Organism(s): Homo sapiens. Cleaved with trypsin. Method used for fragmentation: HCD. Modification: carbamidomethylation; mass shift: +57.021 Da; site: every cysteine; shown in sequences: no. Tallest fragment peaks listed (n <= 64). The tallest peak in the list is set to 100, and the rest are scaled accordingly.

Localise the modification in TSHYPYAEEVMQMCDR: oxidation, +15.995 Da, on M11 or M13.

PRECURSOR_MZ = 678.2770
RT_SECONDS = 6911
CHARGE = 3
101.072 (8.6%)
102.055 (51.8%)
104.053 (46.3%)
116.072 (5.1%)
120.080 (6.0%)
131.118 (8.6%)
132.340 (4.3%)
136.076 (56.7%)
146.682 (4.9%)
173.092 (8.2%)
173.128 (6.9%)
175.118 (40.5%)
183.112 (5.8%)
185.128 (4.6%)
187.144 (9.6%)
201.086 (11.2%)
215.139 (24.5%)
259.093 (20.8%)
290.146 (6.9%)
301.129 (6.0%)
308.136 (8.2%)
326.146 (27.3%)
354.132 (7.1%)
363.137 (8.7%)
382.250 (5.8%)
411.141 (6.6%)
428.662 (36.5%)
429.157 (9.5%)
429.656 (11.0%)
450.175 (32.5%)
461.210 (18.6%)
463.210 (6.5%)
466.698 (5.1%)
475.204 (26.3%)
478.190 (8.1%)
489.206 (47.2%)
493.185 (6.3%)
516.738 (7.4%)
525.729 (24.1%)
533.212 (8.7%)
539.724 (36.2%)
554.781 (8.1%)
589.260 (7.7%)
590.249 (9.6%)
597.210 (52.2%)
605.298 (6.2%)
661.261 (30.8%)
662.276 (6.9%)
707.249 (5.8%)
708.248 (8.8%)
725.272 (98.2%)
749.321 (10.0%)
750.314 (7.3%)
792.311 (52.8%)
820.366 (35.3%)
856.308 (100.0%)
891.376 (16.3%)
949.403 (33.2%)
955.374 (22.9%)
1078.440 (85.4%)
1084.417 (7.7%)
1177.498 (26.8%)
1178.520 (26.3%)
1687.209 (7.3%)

The site is M13: TSHYPYAEEVMQM[+15.9949]CDR. Compatible with y5(2+) at 363.137, y4 at 597.210 and y5 at 725.272: M13. Not compatible: M11.

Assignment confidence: 99%
Assignments:
- imm(Q), 101.072
- imm(E), 102.055
- imm(M), 104.053
- imm(Y), 136.076
- int. AE-28, 173.092
- y1, 175.118
- int. AE, 201.086
- int. EE, 259.093
- y2, 290.146
- int. HY, 301.129
- b3-18, 308.136
- b3, 326.146
- y5-18(2+), 354.132
- y5(2+), 363.137
- y6(2+), 428.662
- y3, 450.175
- a4, 461.210
- b8(2+), 475.204
- y7(2+), 478.190
- b4, 489.206
- y4-64, 533.212
- b9(2+), 539.724
- b10(2+), 589.260
- y4, 597.210
- y5-18, 707.249
- y5-17, 708.248
- y5, 725.272
- b6, 749.321
- y6-64, 792.311
- b7, 820.366
- y6, 856.308
- y7-64, 891.376
- b8, 949.403
- y7, 955.374
- b9, 1078.440
- y8, 1084.417
- b10, 1177.498